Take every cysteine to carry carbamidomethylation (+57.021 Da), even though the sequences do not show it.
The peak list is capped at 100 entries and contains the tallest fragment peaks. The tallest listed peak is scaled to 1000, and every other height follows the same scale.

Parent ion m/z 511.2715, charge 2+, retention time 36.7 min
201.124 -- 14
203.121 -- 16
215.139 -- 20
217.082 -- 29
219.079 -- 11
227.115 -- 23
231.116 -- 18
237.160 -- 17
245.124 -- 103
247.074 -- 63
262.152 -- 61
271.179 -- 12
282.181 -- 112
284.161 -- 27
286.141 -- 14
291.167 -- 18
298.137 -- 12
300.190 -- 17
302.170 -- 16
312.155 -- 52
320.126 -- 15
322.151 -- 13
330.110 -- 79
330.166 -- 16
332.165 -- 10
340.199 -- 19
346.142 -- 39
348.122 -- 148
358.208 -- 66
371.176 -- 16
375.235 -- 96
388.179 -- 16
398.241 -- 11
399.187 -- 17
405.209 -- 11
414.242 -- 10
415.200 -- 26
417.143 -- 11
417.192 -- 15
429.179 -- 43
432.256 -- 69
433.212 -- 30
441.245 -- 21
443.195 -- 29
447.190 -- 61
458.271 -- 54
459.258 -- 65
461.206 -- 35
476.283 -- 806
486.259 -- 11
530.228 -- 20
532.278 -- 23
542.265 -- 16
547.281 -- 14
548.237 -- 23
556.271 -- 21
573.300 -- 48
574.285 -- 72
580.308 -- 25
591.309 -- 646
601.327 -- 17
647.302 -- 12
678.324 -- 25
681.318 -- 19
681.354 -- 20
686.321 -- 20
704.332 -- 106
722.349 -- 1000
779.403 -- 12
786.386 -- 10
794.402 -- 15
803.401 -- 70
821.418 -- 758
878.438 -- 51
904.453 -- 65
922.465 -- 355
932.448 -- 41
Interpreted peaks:
201.124: b2+
203.121: int VM-CO
215.139: int TL
217.082: int DT
219.079: int MD-CO
231.116: int VM
245.124: y2-NH3+
247.074: int MD
262.152: y2+
282.181: b3-H2O+
284.161: int TLS-H2O
300.190: b3+
302.170: int TLS
312.155: int DTL-H2O
330.110: int MDT-H2O
330.166: int DTL
332.165: int TVM
346.142: int VMD
348.122: int MDT
358.208: y3-NH3+
375.235: y3+
447.190: int TVMD
458.271: y4-H2O+
459.258: y4-NH3+
461.206: int MDTL
476.283: y4+
573.300: y5-H2O+
574.285: y5-NH3+
591.309: y5+
647.302: b6+
704.332: y6-H2O+
722.349: y6+
803.401: y7-H2O+
821.418: y7+
904.453: y8-H2O+
922.465: y8+
Match: VTVMDTLSR
Assignment confidence: 99%
Modified residues: none | Chemical formula: C42H76N12O15S | Share of listed intensity explained: 86% | Cleavages seen: 7 of 8 | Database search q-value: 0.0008 | Order not fixed by the main ion series: S8-R9

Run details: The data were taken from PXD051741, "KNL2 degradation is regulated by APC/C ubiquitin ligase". The analysed material came from Arabidopsis thaliana. Experimental condition: extract: IgG bead affinity purification, in-gel tryptic digest. enzyme=trypsin. Run on maXis.